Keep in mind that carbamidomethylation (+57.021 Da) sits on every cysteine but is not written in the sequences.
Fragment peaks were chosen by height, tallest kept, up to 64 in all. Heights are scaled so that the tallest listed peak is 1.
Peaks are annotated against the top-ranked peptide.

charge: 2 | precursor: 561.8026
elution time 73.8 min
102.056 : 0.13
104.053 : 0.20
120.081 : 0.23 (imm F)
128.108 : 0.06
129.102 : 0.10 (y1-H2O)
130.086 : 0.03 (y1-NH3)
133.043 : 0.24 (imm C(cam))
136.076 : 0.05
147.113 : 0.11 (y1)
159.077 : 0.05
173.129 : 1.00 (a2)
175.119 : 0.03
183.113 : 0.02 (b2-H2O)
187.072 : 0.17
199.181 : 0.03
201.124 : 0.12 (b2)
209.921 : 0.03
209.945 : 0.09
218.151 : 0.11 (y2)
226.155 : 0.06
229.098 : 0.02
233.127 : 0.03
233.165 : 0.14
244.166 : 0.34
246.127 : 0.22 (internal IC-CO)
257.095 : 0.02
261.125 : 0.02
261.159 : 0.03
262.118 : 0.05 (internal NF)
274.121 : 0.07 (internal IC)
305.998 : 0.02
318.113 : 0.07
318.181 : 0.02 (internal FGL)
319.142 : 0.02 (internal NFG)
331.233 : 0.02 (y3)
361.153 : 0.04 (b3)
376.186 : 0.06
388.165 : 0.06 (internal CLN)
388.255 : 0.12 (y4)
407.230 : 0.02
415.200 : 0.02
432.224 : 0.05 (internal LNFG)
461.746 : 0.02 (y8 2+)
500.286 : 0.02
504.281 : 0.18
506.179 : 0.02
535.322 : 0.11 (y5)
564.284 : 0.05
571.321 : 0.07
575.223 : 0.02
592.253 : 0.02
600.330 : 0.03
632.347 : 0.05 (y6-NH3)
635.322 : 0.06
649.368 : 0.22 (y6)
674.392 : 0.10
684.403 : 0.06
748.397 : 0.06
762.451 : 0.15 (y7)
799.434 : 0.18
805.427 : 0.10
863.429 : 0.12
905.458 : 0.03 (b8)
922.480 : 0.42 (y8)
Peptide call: SICLNFGLAK
Confidence: 99%
Precursor error: +0.3 ppm | Matched intensity: 57% | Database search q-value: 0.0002 | Source protein: Glutamine--tRNA ligase (glnS, Q188C8) | Position in protein: 46-55 | Species: Clostridioides difficile | Residues the ladder does not order: S1-I2
Probably mixed in: LFDLAEM[Oxidation]IR (2+), giving 175.119 [y1], 261.159 [b2], 376.186 [b3], 564.284 [y4], 635.322 [y5], 748.397 [y6], 863.429 [y7]

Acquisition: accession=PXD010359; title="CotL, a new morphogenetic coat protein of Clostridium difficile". The specimen is from Clostridioides difficile 630. Sample details: strain: 630; material: spores; extract: total spore proteins, urea 8 M. Peptides were generated by digestion with trypsin. Precursors were fragmented using HCD; instrument: Q Exactive HF.